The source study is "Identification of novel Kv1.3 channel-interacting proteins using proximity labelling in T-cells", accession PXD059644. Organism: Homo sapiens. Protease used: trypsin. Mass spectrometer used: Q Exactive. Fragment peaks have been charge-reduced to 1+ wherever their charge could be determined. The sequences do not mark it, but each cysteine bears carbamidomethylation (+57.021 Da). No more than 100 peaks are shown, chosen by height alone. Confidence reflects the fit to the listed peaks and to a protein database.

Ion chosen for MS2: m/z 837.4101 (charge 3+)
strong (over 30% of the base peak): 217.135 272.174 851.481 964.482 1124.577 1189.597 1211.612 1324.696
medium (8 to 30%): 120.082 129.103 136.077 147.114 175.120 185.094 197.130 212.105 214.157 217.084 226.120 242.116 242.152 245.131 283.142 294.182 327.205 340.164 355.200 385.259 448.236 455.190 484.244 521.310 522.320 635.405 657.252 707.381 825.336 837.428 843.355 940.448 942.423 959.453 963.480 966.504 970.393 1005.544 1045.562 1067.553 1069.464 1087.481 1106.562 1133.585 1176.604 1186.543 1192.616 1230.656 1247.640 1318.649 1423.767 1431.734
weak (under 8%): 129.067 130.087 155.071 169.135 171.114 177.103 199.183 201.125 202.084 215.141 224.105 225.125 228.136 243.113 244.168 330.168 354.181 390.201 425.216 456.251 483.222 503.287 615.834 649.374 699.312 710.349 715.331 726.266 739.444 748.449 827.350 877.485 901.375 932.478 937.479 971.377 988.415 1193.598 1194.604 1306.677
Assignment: PFPNQDSDSVVLSGTDSELHIPR (firm)
Mods: none
Molecular formula: C108H168N30O39
Mass error: -0.0 ppm
Bonds covered: 16 of 22
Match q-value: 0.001
From protein: TRAF family member-associated NF-kappa-B activator (TANK, Q92844)
Neutral mass: 2509.208 Da
Order taken from the database: P1-F2, P3-D6, S7-D8, S17-E18
Assignments: y(1) 175.120; y(2) 272.174; y(3) 385.259; y(4) 522.320; y(5) 635.405; y(7) 851.481; y(8) 966.504; y(9) 1067.553; y(10) 1124.577; y(11) 1211.612; y(12) 1324.696; y(13) 1423.767; b(2) 245.131; b(6) 699.312; b(8) 901.375; b(9) 988.415; b(10) 1087.481; b(11) 1186.543; y(10)-H2O 1106.562; y(11)-H2O 1193.598; y(12)-H2O 1306.677; b(9)-H2O 970.393; b(9)-NH3 971.377; b(10)-H2O 1069.464; a(2) 217.135; int LS 201.125; int PN 212.105; int TD 217.084; int NQ 243.113; int SEL 330.168; int PNQ 340.164; int PNQD 455.190; int PNQDSD 657.252; immonium F 120.082